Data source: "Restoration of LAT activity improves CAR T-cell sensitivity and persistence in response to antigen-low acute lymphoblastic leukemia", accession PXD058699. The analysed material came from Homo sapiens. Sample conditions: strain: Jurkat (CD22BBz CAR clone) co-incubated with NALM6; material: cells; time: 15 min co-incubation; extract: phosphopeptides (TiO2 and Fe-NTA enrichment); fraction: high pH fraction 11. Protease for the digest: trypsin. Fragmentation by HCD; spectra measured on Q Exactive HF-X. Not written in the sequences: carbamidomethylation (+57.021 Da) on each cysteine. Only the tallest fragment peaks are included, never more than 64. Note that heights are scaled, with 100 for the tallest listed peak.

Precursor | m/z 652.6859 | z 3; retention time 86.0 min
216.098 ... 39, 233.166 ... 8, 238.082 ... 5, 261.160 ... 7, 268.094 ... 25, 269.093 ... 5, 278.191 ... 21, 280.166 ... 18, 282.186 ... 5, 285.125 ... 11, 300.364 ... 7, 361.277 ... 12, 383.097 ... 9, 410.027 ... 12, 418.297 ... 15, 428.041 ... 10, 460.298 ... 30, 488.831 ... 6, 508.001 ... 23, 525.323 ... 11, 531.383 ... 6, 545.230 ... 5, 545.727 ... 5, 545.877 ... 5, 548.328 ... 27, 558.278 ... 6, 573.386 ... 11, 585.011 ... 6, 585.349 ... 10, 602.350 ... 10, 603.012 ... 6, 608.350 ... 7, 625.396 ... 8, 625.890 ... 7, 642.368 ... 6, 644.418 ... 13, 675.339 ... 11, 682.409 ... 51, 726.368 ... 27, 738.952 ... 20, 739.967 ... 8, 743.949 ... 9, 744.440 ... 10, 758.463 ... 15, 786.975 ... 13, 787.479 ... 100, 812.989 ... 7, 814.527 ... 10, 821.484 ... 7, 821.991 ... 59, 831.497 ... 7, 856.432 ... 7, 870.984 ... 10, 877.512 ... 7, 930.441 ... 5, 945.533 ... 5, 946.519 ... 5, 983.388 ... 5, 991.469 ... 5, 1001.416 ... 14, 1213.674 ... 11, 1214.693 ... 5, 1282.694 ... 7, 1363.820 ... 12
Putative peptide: SQS(ph)PINCIR(+6)PSVLGPLK(+4) (99%)
Formula: C75[13C]6H137[2H]4N24O27PS | Theoretical neutral mass: 1955.0309 Da | Bonds covered: 10 of 16 | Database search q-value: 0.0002 | Protein: PPP2R1A-PPP2R2A-interacting phosphatase regulator 1 (PABIR1, Q96E09) | Species: Homo sapiens | Observed mass: 1955.036 Da | Order taken from the database: S1-Q2, C7-I8, P10-V12, P15-K17
Peak labels: b2 216.098, y3 361.277, b3 383.097, y4 418.297, internal IR(+6)PS 460.298, y9++ 488.831, y14+++ 525.323, y5 531.383, y11++ 625.396, y12++ 682.409, y13++ 738.952, y14++ 787.479, y8 814.527, y15-H3PO4++ 821.991, y15++ 870.984, y12 1363.820